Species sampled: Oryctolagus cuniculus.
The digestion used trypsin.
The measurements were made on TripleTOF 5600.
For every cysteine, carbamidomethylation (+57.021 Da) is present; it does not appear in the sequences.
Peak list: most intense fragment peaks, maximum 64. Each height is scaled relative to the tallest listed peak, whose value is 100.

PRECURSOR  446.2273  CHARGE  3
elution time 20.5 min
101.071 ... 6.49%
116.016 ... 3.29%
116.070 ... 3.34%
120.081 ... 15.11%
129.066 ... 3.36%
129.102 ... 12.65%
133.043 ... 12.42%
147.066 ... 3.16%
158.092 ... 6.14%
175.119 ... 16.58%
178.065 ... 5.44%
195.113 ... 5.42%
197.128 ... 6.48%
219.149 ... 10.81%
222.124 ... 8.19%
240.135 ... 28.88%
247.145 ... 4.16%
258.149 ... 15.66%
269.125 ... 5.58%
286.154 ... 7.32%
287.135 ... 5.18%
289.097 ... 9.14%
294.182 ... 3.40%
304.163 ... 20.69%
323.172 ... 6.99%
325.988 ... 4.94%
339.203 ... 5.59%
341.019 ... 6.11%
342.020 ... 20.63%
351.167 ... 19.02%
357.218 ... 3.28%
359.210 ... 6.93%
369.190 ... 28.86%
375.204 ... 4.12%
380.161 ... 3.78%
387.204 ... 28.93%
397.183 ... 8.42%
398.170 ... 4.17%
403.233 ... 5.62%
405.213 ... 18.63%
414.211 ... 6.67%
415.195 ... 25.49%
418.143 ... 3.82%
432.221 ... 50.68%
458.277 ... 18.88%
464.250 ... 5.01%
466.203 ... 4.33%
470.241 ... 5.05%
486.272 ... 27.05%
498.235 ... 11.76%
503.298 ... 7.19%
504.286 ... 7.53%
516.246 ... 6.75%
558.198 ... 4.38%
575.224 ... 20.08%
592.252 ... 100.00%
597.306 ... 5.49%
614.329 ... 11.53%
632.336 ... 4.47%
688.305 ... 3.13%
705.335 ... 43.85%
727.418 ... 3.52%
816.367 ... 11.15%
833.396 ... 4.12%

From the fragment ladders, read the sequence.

Charge 3+ and m/z 446.2273 put the neutral mass of the precursor at 1335.660 Da.

The y ions, taken from the C-terminus, build up from water plus a proton (19.018):
y1 175.119: +156.101 = R
y2 304.163: +129.044 = E
y3 432.221: +128.058 = Q
y4 592.252: +160.031 = C(+57.02)
y5 705.335: +113.083 = L/I
y6 833.396: +128.061 = Q
The gap from the last y ion to the whole peptide (MH+) is 503.27, which corresponds to a gap, left open

b fragments, read from the N-terminus, starting with one proton (1.007):
b2 258.149: +257.142 = tentatively E + K, or R + T, order unknown
b3 405.213: +147.064 = F
b4 504.286: +99.073 = V
b5 632.336: +128.050 = Q

Sequence with mass gaps: [257.142]FVQLCQER. L is written for L/I.

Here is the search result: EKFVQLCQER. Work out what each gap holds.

257.142 = EK (calculated 257.138)
Peptide mass: 1335.661 Da (calculated).

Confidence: 0.99
Annotated peaks: 592.252: y4+; 432.221: y3+; 705.335: y5+; 387.204: b3-H2O+; 240.135: b2-H2O+; 486.272: b4-H2O+; 415.195: y3-NH3+; 304.163: y2+; 575.224: y4-NH3+; 405.213: b3+; 175.119: y1+; 258.149: b2+; 120.081: imm. F; 133.043: imm. C(cam); 614.329: b5-H2O+; 816.367: y6-NH3+; 219.149: internal FV-CO; 289.097: internal CQ; 504.286: b4+; 286.154: y2-H2O+; 503.298: internal KFVQ; 414.211: y3-H2O+; 101.071: imm. Q; 158.092: y1-NH3+; 287.135: y2-NH3+; 632.336: b5+; 247.145: internal FV; 375.204: internal FVQ; 833.396: y6+; 418.143: internal CQE; 727.418: b6-H2O+; 688.305: y5-NH3+